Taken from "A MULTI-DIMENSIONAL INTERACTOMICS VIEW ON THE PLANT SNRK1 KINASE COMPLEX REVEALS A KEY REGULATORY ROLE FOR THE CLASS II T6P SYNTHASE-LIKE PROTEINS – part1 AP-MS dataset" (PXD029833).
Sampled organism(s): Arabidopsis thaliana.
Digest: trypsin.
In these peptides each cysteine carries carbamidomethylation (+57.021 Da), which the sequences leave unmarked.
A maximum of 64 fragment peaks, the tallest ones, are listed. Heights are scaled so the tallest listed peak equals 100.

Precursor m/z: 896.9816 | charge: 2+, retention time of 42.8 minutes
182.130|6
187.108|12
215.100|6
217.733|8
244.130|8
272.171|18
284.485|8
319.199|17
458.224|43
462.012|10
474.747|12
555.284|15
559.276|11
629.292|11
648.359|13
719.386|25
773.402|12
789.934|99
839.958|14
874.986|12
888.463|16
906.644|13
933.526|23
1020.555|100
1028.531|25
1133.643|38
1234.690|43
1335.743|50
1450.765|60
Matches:
  DVKDTTISTLATEVTAK: firm
Mods: none | Precursor mass error: +1.2 ppm | Share of listed intensity explained: 79% | Backbone bonds with an ion: 10 of 16 | Residues the ladder does not order: D1-V2, T9-L10, T12-V14, T15-K17
Peak identities: 187.108 -> a2 | 215.100 -> b2 | 244.130 -> int(KD) | 319.199 -> y3 | 458.224 -> b4 | 559.276 -> b5 | 648.359 -> y6 | 719.386 -> y7 | 773.402 -> b7 | 789.934 -> y15++ | 888.463 -> p-NH3++ | 933.526 -> y9 | 1020.555 -> y10 | 1133.643 -> y11 | 1234.690 -> y12 | 1335.743 -> y13 | 1450.765 -> y14